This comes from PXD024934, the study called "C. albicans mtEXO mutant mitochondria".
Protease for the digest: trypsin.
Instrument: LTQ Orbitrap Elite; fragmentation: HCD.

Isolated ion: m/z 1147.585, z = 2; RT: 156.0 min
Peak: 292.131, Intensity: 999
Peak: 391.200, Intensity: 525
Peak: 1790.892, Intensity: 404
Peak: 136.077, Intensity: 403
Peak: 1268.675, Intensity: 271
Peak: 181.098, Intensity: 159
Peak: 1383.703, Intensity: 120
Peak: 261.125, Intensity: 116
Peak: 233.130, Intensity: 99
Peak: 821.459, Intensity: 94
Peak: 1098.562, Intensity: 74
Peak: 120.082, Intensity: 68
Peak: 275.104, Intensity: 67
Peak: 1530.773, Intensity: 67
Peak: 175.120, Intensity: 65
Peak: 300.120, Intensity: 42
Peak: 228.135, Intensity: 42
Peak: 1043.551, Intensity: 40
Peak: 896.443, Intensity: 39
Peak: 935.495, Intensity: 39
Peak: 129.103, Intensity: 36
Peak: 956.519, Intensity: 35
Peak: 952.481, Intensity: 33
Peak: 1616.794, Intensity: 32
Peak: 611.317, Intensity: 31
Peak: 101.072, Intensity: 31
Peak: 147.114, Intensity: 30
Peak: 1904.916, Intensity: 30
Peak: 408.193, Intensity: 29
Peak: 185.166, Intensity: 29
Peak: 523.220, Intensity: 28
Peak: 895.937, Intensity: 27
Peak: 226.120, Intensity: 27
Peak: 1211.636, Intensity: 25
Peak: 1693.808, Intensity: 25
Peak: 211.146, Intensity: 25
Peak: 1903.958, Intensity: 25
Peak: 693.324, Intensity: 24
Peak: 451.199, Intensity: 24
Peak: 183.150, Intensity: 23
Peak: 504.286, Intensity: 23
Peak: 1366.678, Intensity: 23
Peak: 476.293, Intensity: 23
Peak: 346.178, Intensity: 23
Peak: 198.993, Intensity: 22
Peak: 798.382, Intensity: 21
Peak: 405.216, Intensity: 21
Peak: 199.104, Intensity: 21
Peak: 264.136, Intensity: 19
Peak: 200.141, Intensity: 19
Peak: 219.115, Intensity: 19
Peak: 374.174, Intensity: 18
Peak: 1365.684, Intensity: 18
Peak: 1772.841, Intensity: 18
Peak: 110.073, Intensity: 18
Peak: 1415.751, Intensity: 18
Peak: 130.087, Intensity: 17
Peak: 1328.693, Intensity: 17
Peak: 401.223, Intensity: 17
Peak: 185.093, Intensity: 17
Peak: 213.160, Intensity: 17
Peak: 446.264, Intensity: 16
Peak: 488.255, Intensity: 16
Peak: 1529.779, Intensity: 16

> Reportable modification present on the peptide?
Yep: deamidation on N8.

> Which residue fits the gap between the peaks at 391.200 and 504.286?
Here the gap is 113.086, a match for leucine or isoleucine (L/I) with its residue mass of 113.084.

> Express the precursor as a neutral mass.
The calculation (m/z − 1.00728) × 2 returns 2293.155 Da.

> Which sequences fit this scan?
YQVIPYFN[Deamidated]GIYNPISSYVR (prob. 99%)

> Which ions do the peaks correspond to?
175.120 is y1 | 611.317 is y5 | 821.459 is y7 | 935.495 is y8 | 1098.562 is y9 | 1211.636 is y10 | 1268.675 is y11 | 1383.703 is y12 | 1530.773 is y13 | 1693.808 is y14 | 1790.892 is y15 | 895.937 is y15(2+) | 1903.958 is y16 | 952.481 is y16(2+) | 292.131 is b2 | 391.200 is b3 | 504.286 is b4 | 1365.684 is y12-H2O | 1366.678 is y12-NH3 | 275.104 is b2-NH3 | 374.174 is b3-NH3 | 264.136 is a2 | 476.293 is a4 | 183.150 is internal IP-CO | 185.166 is internal VI-CO | 200.141 is internal QV-CO | 211.146 is internal IP | 213.160 is internal VI | 228.135 is internal QV | 233.130 is internal PY-CO | 261.125 is internal PY | 408.193 is internal PYF | 488.255 is internal IYNP | 523.220 is internal PYFN[Deamidated] | 693.324 is internal PYFN[Deamidated]GI | 101.072 is Q immonium | 120.082 is F immonium | 136.077 is Y immonium | 896.443 is y15(2+) M+1